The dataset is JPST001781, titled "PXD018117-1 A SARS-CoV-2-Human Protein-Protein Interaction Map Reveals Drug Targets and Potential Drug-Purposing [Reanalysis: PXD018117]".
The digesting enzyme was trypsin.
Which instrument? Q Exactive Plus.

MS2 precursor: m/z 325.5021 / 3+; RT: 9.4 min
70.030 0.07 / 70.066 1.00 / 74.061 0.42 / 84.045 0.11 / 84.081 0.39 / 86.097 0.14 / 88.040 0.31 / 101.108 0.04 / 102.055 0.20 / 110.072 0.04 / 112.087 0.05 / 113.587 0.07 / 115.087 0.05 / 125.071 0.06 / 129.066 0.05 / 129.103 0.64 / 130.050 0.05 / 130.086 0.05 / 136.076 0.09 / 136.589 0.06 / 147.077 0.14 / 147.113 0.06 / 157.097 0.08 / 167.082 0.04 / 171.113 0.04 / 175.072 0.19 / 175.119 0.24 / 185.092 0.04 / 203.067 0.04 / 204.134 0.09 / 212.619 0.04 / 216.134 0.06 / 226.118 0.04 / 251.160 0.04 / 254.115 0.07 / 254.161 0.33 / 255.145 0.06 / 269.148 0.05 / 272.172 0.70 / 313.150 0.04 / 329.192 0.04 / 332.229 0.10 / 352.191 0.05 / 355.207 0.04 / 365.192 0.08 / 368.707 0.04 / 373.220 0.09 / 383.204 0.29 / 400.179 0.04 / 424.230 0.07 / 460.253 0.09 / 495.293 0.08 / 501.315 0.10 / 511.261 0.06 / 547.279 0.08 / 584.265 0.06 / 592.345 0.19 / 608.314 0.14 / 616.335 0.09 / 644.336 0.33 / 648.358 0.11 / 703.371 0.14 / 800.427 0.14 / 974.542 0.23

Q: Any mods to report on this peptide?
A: No.

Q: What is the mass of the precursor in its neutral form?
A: Evaluating 3 × (m/z − 1.00728) gives 973.484 Da.

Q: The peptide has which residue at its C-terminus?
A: Arginine (R).

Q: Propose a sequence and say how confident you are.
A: DSKPSSTPR (confidence 90%); alternatively SSPSDTRPK (confidence 5%)

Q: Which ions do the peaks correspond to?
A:
m/z 70.07: imm. P
m/z 74.06: imm. T
m/z 84.08: imm. K-NH3
m/z 88.04: a1
m/z 101.11: imm. K
m/z 112.09: imm. R-NH3
m/z 136.59: y2 2+
m/z 175.07: a2
m/z 175.12: y1
m/z 203.07: b2
m/z 254.16: y2-H2O
m/z 255.15: y2-NH3
m/z 272.17: y2
m/z 313.15: b3-H2O
m/z 355.21: y3-H2O
m/z 373.22: y3
m/z 460.25: y4
m/z 547.28: y5
m/z 584.27: b6-H2O
m/z 644.34: y6

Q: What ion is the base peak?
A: m/z 70.066 is assigned as imm. P, that is, the immonium ion of proline.